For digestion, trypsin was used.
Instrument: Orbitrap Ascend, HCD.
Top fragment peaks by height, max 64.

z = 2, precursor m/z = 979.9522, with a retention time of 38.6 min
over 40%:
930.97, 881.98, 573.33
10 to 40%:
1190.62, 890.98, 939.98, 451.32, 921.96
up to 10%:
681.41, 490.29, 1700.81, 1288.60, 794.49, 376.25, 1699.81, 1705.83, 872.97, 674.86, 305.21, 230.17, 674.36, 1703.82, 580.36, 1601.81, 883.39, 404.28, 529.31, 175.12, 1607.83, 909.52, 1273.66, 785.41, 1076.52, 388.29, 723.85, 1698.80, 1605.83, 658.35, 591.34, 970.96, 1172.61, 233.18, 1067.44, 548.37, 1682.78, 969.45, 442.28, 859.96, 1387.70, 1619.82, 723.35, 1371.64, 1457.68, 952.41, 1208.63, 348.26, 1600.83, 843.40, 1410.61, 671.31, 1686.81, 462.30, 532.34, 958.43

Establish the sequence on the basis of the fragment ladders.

The precursor ion at m/z 979.9522 carries charge 2+, so its neutral mass is 1957.890 Da.

y ladder, starting at 19.018 for water plus a proton, read from the C-terminus:
y1 451.32: +432.30 = K(+304.21)
y2 580.36: +129.04 = E
y3 681.41: +101.05 = T
y4 794.49: +113.08 = L/I
y5 909.52: +115.03 = D
y6 1076.52: +167.00 = S(+79.97)
y8 1288.60: +212.08 = tentatively D + P, order unknown
How far from the last y ion to MH+? 670.30 = a stretch that the mass alone does not identify

Reading the b ions from the N-terminus, with a proton (1.007) as the start:
b1 376.25: +375.24 = A with the terminal +304.21
b2 490.29: +114.04 = N
b3 671.31: +181.02 = T(+79.97)
b5 883.39: +212.08 = tentatively D + P, order unknown

What the steps support is (tmtpro)-ANT(ph){212.08}S(ph)DLTEK(tmtpro); they leave the rest open. L = Leu or Ile.

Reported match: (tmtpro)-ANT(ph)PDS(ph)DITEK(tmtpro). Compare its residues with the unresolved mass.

PD accounts for the 212.08 gap (calc. 212.080).
Whole peptide: calculated 1957.893 Da, measured 1957.890.

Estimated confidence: very strong
Annotation: intact tag = 305.21 | a1 = 348.26 | b1 = 376.25 | y1 = 451.32 | a2 = 462.30 | b2 = 490.29 | b3-H3PO4 = 573.33 | y2 = 580.36 | b3 = 671.31 | y3 = 681.41 | b5-H3PO4 = 785.41 | y4 = 794.49 | b5 = 883.39 | y5 = 909.52 | b6-H3PO4 = 952.41 | b7-H3PO4 = 1067.44 | y6 = 1076.52 | y8-H3PO4 = 1190.62 | y8 = 1288.60 | y9-H3PO4 = 1371.64 | b10-H3PO4 = 1410.61